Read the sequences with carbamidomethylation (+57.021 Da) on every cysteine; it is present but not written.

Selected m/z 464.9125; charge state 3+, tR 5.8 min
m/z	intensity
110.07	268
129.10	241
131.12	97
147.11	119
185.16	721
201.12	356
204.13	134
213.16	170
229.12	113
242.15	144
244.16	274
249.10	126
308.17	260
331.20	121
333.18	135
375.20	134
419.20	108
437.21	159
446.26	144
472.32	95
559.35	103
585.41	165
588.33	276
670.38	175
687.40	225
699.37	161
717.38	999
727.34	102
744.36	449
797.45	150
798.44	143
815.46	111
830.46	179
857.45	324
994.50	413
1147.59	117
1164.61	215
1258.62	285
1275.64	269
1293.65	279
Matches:
- VEGLHINGPTGGNK [99%]
PTMs: none
Molecular formula: C59H97N19O20
Theoretical neutral mass: 1391.7157 Da
Error: -0.0 ppm
Intensity explained: 42%
Cleavages seen: 7 of 13
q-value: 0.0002
Measured neutral mass: 1391.716 Da
Stretches of unproven order: G3-L4, N7-T10, G11-N13
Fragment ions: 744.36 (y8) | 994.50 (y10) | 201.12 (a2) | 857.45 (y9) | 1293.65 (y13) | 1275.64 (y13-H2O) | 110.07 (imm H) | 308.17 (internal GLH) | 129.10 (y1-H2O) | 1164.61 (y12) | 437.21 (internal EGLH) | 375.20 (y4) | 147.11 (y1) | 1147.59 (y12-NH3) | 229.12 (b2) | 727.34 (y8-NH3)

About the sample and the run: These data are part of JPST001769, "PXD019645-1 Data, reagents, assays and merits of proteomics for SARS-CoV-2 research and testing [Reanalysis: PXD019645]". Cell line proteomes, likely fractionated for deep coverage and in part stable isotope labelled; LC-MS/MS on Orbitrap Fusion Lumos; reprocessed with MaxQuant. For digestion, trypsin was used. Data acquired on Orbitrap Fusion Lumos.